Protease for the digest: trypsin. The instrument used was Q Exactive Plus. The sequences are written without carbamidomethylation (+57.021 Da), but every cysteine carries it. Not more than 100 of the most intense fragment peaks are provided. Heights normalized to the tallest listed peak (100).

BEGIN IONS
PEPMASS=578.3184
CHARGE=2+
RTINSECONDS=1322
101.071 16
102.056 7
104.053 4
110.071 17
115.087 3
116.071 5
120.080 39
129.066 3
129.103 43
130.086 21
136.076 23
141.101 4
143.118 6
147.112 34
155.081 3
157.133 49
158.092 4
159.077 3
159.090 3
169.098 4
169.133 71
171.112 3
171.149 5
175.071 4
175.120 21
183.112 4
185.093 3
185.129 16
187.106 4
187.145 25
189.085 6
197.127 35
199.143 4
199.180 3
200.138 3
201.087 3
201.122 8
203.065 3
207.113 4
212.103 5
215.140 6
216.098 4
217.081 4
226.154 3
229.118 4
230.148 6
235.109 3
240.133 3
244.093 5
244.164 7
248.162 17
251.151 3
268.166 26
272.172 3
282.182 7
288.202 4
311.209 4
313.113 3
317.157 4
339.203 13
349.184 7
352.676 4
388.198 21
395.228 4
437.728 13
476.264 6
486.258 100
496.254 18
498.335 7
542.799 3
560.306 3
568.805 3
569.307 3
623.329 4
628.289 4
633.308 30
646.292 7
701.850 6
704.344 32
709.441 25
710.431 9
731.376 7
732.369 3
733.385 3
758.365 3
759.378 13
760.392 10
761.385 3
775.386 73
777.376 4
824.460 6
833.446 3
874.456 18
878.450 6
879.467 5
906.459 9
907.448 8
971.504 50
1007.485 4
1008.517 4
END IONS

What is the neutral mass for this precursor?
Taking the proton mass 1.00728 off the m/z and then multiplying by 2 gives 1154.622 Da.

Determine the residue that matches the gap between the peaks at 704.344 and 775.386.
gap=71.042; residue=alanine (A); residue mass=71.037

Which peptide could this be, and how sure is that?
* ALPVAAHFSSR (almost certain, 99%)

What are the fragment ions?
110.071 immonium H
120.080 immonium F
143.118 internal VA-CO
157.133 a2
158.092 y1-NH3
169.133 internal PV-CO
171.112 internal VA
175.071 internal SS
175.120 y1
185.129 b2
197.127 internal PV
207.113 internal FS-CO
235.109 internal FS
268.166 internal PVA
282.182 b3
317.157 y5²⁺
339.203 internal PVAA
349.184 y3
352.676 y6²⁺
388.198 y7²⁺
395.228 b8-H2O²⁺
437.728 y8²⁺
476.264 internal PVAAH
486.258 y9²⁺
496.254 y4
542.799 y10²⁺
569.307 prec-H2O²⁺
623.329 internal PVAAHF
633.308 y5
704.344 y6
758.365 y7-NH3
775.386 y7
874.456 y8
971.504 y9

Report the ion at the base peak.
It is y9²⁺ at m/z 486.258: the last 9 residues (PVAAHFSSR), charge 2+.

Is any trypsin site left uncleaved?
No site was missed.